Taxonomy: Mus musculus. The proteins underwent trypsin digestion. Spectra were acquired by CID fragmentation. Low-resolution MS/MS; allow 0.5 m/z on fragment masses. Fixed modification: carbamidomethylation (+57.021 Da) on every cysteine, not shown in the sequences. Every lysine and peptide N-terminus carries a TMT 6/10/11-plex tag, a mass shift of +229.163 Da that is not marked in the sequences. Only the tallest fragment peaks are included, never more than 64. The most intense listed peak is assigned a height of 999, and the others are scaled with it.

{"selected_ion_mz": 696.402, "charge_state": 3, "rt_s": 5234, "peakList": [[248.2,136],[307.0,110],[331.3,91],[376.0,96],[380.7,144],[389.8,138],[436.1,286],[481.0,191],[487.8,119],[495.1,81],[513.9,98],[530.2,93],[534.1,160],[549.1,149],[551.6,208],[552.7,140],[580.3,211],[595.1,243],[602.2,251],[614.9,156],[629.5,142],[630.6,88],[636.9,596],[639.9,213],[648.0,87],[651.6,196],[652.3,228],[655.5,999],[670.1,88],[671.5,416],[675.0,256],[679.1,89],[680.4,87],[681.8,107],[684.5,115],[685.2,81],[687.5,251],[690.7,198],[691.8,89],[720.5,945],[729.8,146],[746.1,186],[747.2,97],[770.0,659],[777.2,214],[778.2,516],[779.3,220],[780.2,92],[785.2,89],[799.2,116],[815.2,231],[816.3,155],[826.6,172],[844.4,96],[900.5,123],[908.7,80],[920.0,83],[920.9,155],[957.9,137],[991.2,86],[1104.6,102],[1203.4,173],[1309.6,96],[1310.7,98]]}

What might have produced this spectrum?
1. HQPSVPVGQLWVELLR (confidence 98%)

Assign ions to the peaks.
248.2 is b2^2, 389.8 is b5^2, 487.8 is b7^2, 495.1 is b2, 530.2 is y4, 580.3 is b9^2, 629.5 is y5, 636.9 is b10^2, 655.5 is y11^2, 690.7 is precursor-H2O^3, 729.8 is b11^2, 778.2 is b5, 779.3 is b5 M+1, 844.4 is b13^2, 900.5 is b14^2, 1309.6 is y11, 1310.7 is y11 M+1

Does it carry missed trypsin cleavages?
Zero.

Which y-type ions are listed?
y4, y5 and y11.